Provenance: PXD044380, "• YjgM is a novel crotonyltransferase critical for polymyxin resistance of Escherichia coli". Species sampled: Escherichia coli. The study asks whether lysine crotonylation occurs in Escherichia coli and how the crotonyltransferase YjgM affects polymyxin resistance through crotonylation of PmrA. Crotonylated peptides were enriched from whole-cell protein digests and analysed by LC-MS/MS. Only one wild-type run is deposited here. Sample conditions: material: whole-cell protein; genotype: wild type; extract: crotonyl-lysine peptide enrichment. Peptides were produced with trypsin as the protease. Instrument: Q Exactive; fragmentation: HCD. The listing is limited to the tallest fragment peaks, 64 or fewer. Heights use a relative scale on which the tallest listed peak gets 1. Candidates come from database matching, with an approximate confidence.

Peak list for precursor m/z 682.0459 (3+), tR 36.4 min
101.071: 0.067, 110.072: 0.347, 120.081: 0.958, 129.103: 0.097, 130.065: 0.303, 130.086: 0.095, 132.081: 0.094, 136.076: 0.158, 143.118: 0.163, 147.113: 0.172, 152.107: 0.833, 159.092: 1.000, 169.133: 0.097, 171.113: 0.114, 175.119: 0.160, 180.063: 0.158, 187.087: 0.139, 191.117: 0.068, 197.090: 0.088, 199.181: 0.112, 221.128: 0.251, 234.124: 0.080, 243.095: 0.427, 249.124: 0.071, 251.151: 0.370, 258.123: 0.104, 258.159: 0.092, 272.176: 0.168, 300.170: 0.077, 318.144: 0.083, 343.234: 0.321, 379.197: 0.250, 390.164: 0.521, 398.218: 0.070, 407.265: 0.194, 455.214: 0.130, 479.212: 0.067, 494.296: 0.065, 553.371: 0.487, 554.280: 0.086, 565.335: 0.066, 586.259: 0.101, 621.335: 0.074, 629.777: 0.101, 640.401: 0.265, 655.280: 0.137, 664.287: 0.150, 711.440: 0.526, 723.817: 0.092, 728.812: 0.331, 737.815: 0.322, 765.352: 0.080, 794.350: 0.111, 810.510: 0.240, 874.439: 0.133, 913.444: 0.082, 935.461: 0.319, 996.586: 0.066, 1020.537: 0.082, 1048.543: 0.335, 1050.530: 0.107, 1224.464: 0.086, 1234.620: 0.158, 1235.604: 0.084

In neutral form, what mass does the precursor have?
The expression (m/z − 1.00728) × 3 evaluates to 2043.116 Da.

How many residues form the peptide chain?
The peptide is 18 residues long.

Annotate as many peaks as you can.
147.113 = y1 +K | 343.234 = y2 +K[+68.0262] | 553.371 = y4 +PL | 640.401 = y5 +S | 711.440 = y6 +A | 810.510 = y7 +V | 996.586 = y8 +W | 171.113 = b2 +GL | 621.335 = b6 | 935.461 = b9 +QGE | 1048.543 = b10 +L | 1234.620 = b11 +W | 129.103 = y1-H2O | 130.086 = y1-NH3 | 143.118 = a2 | 407.265 = int PLK[+68.0262] | 494.296 = int SPLK[+68.0262] | 101.071 = imm. Q | 110.072 = imm. H | 159.092 = imm. W

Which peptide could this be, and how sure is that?
  GLIAEHQGELWVASPLK[+68.0262]K: 99%

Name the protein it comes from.
Nitrite reductase (NADH) small subunit (nirD, P0A9I9), residues 57 to 74.